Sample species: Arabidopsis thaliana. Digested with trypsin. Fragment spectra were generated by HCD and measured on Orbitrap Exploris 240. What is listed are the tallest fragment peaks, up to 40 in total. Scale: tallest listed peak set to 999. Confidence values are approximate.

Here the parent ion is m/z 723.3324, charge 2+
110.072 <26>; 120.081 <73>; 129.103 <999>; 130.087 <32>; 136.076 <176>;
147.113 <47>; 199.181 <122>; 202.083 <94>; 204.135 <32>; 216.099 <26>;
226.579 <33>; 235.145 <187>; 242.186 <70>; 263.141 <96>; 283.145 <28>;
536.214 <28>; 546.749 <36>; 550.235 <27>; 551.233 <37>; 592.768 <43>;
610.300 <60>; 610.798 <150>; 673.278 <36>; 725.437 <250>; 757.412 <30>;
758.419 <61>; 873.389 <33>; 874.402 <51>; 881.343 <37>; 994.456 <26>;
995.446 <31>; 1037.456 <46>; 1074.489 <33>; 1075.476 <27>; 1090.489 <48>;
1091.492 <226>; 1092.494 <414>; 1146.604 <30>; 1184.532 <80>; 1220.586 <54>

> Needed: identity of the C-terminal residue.
K, lysine.

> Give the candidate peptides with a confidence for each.
YVFYSIHNC[Carbamidomethyl]DK (confidence 99%)

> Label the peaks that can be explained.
[(110.072, "imm. H"), (120.081, "imm. F"), (129.103, "y1-H2O"), (130.087, "y1-NH3"), (136.076, "imm. Y"), (147.113, "y1"), (235.145, "a2"), (263.141, "b2"), (536.214, "y4"), (592.768, "b9²⁺"), (673.278, "y5"), (873.389, "y7"), (1184.532, "b9")]

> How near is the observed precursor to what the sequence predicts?
Error +3.9 ppm vs. calculated m/z 723.3295.